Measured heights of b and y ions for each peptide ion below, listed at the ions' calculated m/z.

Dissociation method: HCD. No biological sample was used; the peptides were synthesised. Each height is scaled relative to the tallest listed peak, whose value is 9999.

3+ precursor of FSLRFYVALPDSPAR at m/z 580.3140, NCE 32
- 175.119 : 300 "y1"
- 321.664 : 4499 "y6^2"
- 326.184 : 200 "b5^2"
- 343.209 : 500 "y3"
- 378.206 : 300 "y7^2"
- 407.716 : 200 "b6^2"
- 430.241 : 4199 "y4"
- 457.250 : 200 "b7^2"
- 492.769 : 200 "b8^2"
- 504.293 : 200 "b4"
- 545.268 : 1700 "y5"
- 642.321 : 9999 "y6"
- 752.917 : 100 "y13^2"
- 755.405 : 500 "y7"
- 814.425 : 900 "b6"
- 826.442 : 600 "y8"
- 913.493 : 1300 "b7"
- 984.530 : 5000 "b8"
- 1097.614 : 1600 "b9"

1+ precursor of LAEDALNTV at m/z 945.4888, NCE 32
- 185.128 : 3701 "b2"
- 219.134 : 800 "y2"
- 314.171 : 1700 "b3"
- 333.177 : 600 "y3"
- 429.198 : 5800 "b4"
- 446.261 : 300 "y4"
- 500.235 : 9999 "b5"
- 613.319 : 2800 "b6"
- 727.362 : 1000 "b7"
- 828.410 : 800 "b8"

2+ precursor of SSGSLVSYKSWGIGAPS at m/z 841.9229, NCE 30
- 175.071 : 200 "b2"
- 203.103 : 9999 "y2"
- 274.140 : 300 "y3"
- 319.125 : 300 "b4"
- 432.209 : 500 "b5"
- 444.245 : 200 "y5"
- 531.277 : 400 "b6"
- 687.346 : 100 "y7"
- 781.373 : 200 "b8"
- 902.473 : 100 "y9"
- 909.468 : 100 "b9"
- 996.500 : 200 "b10"
- 1065.536 : 200 "y10"
- 1152.568 : 400 "y11"
- 1239.600 : 200 "b12"
- 1251.637 : 300 "y12"
- 1352.684 : 200 "b13"
- 1409.706 : 100 "b14"
- 1480.743 : 600 "b15"